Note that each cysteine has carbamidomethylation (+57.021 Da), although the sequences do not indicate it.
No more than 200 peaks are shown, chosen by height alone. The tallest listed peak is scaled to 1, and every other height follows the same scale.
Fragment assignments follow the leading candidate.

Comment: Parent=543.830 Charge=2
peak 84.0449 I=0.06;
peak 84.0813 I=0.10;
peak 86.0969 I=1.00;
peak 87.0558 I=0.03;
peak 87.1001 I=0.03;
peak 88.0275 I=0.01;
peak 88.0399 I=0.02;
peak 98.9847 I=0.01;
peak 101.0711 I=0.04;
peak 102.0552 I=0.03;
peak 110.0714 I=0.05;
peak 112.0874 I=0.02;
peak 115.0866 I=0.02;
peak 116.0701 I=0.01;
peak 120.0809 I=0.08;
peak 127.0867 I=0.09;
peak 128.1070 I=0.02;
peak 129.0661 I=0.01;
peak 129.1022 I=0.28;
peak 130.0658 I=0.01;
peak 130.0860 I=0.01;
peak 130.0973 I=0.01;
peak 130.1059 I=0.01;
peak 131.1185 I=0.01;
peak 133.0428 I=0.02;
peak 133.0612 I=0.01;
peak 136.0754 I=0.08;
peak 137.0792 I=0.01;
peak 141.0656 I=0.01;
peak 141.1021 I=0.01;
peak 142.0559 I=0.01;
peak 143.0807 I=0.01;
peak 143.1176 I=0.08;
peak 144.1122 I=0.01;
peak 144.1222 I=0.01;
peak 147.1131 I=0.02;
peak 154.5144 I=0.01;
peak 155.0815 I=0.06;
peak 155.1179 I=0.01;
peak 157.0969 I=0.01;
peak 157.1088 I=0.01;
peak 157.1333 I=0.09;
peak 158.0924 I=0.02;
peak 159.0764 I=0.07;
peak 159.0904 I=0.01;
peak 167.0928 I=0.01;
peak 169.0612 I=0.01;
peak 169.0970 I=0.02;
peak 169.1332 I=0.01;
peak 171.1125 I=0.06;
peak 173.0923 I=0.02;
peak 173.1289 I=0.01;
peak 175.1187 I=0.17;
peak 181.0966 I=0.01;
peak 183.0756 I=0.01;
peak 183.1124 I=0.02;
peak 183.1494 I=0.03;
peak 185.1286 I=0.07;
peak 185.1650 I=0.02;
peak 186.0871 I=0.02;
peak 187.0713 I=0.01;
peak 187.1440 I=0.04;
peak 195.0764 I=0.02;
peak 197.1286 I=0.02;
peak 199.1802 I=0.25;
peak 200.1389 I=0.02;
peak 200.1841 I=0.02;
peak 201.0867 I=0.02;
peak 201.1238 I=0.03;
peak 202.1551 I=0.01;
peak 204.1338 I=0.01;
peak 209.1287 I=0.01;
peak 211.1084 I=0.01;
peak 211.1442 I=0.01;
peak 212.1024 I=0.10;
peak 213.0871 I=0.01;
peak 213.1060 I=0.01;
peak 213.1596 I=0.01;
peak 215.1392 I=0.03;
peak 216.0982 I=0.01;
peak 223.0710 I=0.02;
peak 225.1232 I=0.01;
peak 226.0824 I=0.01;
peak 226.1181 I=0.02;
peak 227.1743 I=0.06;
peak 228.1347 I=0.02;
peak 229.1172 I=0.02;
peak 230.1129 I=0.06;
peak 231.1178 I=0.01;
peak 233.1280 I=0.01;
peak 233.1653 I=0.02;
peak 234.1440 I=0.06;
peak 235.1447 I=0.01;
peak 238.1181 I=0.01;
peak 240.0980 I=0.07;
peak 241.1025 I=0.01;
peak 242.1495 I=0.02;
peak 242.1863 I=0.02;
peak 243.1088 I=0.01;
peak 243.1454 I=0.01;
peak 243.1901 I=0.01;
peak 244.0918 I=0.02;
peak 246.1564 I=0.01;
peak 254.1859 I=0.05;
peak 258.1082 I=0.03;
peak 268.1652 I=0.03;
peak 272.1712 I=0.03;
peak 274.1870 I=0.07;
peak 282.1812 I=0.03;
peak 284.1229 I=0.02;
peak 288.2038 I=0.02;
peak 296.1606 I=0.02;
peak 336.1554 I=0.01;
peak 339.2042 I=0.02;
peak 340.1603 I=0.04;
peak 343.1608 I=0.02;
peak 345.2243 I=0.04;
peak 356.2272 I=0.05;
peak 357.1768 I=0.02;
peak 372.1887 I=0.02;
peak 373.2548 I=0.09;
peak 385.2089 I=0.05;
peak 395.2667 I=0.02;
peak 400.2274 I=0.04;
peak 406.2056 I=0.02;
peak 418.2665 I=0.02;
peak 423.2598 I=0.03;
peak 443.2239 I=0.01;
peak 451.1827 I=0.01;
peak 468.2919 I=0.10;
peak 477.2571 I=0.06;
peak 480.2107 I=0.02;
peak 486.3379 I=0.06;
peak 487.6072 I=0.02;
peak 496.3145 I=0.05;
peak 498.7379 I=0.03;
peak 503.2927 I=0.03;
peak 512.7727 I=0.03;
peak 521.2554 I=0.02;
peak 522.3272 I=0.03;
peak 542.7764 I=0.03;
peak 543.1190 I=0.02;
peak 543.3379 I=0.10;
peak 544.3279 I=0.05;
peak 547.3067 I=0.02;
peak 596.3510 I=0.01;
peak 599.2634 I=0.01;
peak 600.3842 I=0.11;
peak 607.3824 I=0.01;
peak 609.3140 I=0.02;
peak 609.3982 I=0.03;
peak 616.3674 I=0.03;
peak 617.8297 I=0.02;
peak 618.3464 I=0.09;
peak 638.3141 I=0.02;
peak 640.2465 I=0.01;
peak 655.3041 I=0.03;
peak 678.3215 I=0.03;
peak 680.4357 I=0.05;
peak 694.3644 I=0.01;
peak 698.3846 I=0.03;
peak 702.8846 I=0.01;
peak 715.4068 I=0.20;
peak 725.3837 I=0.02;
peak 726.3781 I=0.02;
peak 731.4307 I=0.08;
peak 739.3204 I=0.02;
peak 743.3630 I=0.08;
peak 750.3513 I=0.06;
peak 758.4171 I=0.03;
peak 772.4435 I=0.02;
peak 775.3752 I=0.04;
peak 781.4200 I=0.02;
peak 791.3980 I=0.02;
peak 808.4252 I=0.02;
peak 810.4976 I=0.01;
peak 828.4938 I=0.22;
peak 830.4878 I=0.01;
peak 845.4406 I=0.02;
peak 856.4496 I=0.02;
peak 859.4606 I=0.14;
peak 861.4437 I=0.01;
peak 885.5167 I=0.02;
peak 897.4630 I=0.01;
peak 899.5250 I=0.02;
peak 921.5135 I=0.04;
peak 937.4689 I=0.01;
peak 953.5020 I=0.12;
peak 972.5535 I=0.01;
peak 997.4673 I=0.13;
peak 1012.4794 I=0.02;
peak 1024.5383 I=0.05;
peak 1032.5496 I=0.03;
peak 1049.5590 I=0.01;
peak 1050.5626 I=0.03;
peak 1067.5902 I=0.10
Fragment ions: -
Matches: no confident match

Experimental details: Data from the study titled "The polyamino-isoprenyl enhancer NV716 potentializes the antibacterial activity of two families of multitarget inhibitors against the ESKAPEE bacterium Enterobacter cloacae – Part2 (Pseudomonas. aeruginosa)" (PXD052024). Sample origin: Pseudomonas aeruginosa BWHPSA046. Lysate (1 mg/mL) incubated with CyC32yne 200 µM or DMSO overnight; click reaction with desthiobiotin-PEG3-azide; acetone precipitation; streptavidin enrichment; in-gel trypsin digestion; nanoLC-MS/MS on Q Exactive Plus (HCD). Sample details: strain: PAO1; material: total cell lysate; extract: streptavidin enrichment of desthiobiotin-clicked proteins. Protein digestion was performed with trypsin. Instrument: Q Exactive Plus. Multiply charged fragments may be listed at their singly charged m/z, since the data were charge-deconvoluted.